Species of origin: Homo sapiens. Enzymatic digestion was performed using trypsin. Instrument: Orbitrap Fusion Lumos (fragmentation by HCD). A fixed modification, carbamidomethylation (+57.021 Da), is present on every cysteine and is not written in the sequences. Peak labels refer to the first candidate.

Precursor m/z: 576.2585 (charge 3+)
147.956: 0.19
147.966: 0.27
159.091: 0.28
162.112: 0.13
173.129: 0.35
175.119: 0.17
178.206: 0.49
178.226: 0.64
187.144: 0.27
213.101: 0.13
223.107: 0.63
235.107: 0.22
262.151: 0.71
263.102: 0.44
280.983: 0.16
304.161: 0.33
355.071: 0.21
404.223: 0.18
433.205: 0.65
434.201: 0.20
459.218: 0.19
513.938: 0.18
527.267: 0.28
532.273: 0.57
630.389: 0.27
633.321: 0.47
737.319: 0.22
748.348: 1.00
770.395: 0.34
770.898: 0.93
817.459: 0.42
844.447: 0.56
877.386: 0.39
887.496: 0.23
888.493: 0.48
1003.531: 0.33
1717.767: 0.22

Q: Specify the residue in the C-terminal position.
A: That is arginine (R).

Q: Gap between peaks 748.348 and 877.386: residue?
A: The residue mass of glutamate (E) is 129.043, which matches the gap of 129.038.

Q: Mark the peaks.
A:
y1	175.119
y2	304.161
y3	433.205
y4	532.273
y5	633.321
y6	748.348
y7	877.386
SK[+114.0429]E internal	459.218

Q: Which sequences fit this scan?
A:
#1 [+42.0106]-ASK[+114.0429]EMFEDTVEER | 99%

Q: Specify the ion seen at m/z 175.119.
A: At m/z 175.119: y1, corresponding to the last residue (R), charge 1+.

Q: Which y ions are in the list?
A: y1, y2, y3, y4, y5, y6 and y7.